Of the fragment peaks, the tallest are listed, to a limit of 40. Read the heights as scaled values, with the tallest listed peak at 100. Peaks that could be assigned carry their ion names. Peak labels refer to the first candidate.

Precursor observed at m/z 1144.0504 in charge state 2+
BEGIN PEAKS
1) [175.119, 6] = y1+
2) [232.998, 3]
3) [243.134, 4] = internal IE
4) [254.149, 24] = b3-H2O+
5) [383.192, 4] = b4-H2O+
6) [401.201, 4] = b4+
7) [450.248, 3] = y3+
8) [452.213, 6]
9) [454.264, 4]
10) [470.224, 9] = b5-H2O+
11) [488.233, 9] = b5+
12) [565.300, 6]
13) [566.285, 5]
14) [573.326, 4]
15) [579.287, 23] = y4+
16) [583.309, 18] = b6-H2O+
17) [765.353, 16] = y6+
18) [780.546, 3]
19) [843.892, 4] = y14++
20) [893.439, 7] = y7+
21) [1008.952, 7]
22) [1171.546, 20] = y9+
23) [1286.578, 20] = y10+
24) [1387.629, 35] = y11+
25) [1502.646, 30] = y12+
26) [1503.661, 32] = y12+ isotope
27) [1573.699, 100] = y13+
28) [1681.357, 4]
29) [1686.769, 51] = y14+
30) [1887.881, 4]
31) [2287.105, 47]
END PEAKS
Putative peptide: GTIESILADTDFMKADEQFR
P(correct): 99%
PTMs: none | Error: +1.1 ppm | Share of listed intensity explained: 82% | Bond coverage: 13 of 19 | Protein: Putative hydroxymethylglutaryl-CoA synthase (hcs, A0A060HLX3) | Protein positions: 304-323 | Measured neutral mass: 2286.086 Da | Order taken from the database: G1-E4, F12-M13, A15-D16, Q18-F19

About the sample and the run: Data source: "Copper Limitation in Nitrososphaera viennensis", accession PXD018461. The sample derives from Nitrososphaera viennensis EN76. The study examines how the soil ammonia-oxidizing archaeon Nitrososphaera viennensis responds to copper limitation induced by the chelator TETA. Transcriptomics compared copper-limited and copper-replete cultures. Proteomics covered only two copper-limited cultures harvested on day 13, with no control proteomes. Biomass filtered, bead-beating lysis, TRIzol protein extraction, methanol/acetone wash, in-solution Lys-C/trypsin digestion, desalting; 0.5 µg peptides on EASY-Spray C18, label-free DDA HCD on Q Exactive Plus. The sample: strain: EN76; material: cells; treatment: copper limitation (TETA chelator); time: 13 days; extract: TRIzol protein extract. The proteins had been digested by trypsin. The mass spectrometer was Q Exactive Plus. Charge deconvolution was applied to those fragments whose charge was readable.